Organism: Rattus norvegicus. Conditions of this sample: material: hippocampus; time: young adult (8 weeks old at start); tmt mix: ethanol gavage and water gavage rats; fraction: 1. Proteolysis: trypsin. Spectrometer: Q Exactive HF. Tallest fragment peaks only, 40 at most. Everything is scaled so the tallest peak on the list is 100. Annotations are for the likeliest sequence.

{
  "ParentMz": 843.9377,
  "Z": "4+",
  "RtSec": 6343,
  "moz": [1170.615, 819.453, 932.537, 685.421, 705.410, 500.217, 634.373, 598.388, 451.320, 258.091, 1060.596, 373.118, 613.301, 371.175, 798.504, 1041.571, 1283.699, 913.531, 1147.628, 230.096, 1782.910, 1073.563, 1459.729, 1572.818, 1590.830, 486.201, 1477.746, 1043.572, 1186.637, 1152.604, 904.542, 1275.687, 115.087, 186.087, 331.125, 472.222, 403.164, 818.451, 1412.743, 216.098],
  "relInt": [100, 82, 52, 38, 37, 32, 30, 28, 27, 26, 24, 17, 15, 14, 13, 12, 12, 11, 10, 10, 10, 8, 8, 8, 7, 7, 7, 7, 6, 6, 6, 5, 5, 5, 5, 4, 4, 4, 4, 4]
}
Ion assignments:
m/z 451.320: y1 +K[TMTpro]
m/z 598.388: y2 +F
m/z 685.421: y3 +S
m/z 798.504: y4 +L
m/z 913.531: y5 +D
m/z 1073.563: y6 +C[Carbamidomethyl]
m/z 1170.615: y7 +P
m/z 1283.699: y8 +L
m/z 1412.743: y9 +E
m/z 1782.910: y12 +PC[Carbamidomethyl]L
m/z 634.373: b3 +[TMTpro]-SEI
m/z 705.410: b4 +A
m/z 819.453: b5 +N
m/z 932.537: b6 +I
m/z 1060.596: b7 +Q
m/z 1147.628: b8 +S
m/z 1275.687: b10 +GA
m/z 1477.746: b12 +DS
m/z 1590.830: b13 +L
m/z 1152.604: y7-H2O
m/z 1043.572: b7-NH3
m/z 1186.637: b9-H2O
m/z 1459.729: b12-H2O
m/z 1572.818: b13-H2O
m/z 904.542: a6
m/z 186.087: internal-AN
m/z 216.098: internal-QS
m/z 230.096: internal-PC[Carbamidomethyl]-CO
m/z 258.091: internal-PC[Carbamidomethyl]
m/z 331.125: internal-SGAD
m/z 371.175: internal-LPC[Carbamidomethyl]
m/z 373.118: internal-PC[Carbamidomethyl]D
m/z 403.164: internal-C[Carbamidomethyl]LE
m/z 486.201: internal-LPC[Carbamidomethyl]D
m/z 500.217: internal-PC[Carbamidomethyl]LE
m/z 613.301: internal-PC[Carbamidomethyl]LEL
Plausible peptides:
#1 [TMTpro]-SEIANIQSGADSLPC[Carbamidomethyl]LELPC[Carbamidomethyl]DLSFK[TMTpro] (99%)
Modified residues: a TMTpro tag on the N-terminus, carbamidomethylation on C15, carbamidomethylation on C20 and a TMTpro tag on K25; Formula: C134[13C]14H240N32[15N]4O48S2; Precursor error: -0.6 ppm; Matched intensity: 96%; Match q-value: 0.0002; Protein: Reticulon-4 (Rtn4, Q9JK11)